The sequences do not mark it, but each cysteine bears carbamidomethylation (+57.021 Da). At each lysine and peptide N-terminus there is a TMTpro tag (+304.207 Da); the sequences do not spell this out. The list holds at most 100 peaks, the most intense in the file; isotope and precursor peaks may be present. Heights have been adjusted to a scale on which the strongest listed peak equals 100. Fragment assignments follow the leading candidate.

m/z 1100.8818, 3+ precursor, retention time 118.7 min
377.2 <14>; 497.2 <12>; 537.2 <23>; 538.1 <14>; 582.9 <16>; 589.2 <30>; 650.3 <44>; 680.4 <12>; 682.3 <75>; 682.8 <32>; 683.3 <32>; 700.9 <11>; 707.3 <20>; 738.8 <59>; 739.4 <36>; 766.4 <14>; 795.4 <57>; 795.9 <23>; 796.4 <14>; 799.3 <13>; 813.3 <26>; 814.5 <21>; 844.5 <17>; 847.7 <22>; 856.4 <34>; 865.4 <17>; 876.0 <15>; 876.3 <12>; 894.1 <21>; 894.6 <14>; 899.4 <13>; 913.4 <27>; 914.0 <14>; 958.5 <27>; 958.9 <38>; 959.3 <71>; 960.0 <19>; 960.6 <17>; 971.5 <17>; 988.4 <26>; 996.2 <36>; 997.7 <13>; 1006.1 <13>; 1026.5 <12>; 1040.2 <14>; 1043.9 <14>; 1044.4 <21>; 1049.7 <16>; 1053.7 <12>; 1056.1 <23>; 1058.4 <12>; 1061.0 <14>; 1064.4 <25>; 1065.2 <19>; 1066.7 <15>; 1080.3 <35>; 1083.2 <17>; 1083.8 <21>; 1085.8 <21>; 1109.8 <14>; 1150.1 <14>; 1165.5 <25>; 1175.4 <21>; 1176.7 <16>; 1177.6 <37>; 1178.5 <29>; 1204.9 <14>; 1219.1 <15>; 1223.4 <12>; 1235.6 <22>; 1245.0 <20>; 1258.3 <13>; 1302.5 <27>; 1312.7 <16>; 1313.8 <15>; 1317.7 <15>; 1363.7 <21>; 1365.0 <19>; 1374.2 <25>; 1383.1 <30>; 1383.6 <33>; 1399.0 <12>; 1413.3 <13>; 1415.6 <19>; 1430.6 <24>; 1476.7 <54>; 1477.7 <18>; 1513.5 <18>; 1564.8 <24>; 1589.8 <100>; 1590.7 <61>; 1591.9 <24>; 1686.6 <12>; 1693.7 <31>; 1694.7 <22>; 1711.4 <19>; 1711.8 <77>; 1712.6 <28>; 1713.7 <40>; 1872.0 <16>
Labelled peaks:
  377.2 y3
  537.2 y4
  650.3 y5
  813.3 y6
  971.5 y8
  1058.4 y9
  1302.5 y11
  1430.6 y12
  1711.8 y15
  856.4 y15²⁺
  1177.6 b8
  1363.7 b9
  1476.7 b10
  738.8 b10²⁺
  1589.8 b11
  1383.1 b22²⁺
  1513.5 b24²⁺
  1235.6 b20-H2O²⁺
  795.4 y6-H2O or b11²⁺
  1064.4 b7 or b16²⁺
  1178.5 b8+i
  1477.7 b10+i
  1590.7 b11+i
  1712.6 y15+i
Likeliest peptide: MWAQDGALWLLPALQEDSGTYICTTR
P(correct): 0.99
Other candidates: none found
Modified residues: only the fixed ones
Formula: C141[13C]7H227N35[15N]2O44S2
Theoretical neutral mass: 3299.6280 Da
Matched intensity: 35%
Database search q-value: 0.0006

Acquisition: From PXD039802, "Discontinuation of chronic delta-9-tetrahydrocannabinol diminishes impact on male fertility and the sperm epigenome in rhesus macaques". Species of origin: Macaca mulatta. Conditions of this sample: run type: fraction series; material: seminal fluid; mixed conditions: pre-THC, moderate THC, heavy THC and post-discontinuation samples plus pooled reference. Cleaved with trypsin. Spectra from Orbitrap Fusion. MS2 resolution: low (0.5 m/z tolerance).